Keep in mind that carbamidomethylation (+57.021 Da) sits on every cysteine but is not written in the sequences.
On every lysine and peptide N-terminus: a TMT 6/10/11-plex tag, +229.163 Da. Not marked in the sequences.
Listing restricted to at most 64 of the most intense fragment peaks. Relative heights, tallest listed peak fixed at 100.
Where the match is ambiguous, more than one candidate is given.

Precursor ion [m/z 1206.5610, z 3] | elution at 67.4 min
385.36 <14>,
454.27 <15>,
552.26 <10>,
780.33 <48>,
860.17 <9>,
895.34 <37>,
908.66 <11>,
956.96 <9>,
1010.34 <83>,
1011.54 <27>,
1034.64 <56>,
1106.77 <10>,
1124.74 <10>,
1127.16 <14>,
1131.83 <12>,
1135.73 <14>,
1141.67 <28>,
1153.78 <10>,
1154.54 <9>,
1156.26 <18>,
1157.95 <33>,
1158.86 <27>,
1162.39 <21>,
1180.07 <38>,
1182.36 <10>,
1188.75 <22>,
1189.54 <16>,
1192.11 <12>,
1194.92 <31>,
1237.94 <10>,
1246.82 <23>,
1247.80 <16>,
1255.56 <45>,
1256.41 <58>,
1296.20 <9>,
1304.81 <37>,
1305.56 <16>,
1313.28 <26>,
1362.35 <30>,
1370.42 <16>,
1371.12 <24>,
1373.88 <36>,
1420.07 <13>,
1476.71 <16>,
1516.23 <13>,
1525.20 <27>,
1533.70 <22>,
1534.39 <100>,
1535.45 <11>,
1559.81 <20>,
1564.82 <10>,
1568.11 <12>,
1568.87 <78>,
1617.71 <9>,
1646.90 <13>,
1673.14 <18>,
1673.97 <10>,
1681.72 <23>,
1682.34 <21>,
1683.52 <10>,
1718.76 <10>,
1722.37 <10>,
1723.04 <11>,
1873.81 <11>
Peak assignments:
y3: 385.36
y4-H3PO4: 454.27
y4: 552.26
b5: 780.33
b6: 895.34
y14^2+ or y25^3+: 908.66
b19-H2O^2+: 956.96
b7: 1010.34
y21-H2O^2+: 1180.07
y24-H3PO4^2+: 1255.56
y24^2+: 1304.81
y25-H3PO4^2+: 1313.28
y25^2+: 1362.35
y26^2+: 1420.07
b27^2+: 1533.70
b28-H3PO4^2+: 1568.11
y13-H3PO4: 1646.90
b30-H3PO4^2+: 1673.14
b30^2+: 1722.37
b18: 1873.81
Best candidate: YSQGDDDGSSSSGGSSVAGSQSTLFKDS[Phospho]PLR
P(correct): 70%
Other contenders: YSQGDDDGSSSSGGSSVAGSQS[Phospho]TLFKDSPLR, 5%
The fragments leave the site open.
Precursor neutral mass: 3616.661 Da

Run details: Organism of origin: Homo sapiens. Sample details: strain: HEK293T; material: cells; extract: phosphopeptide enrichment (Fe-NTA); fraction: 5. The digesting enzyme was trypsin. MS/MS on Orbitrap Fusion Lumos, fragmentation by CID. The fragment scans are low resolution (about ±0.5 m/z).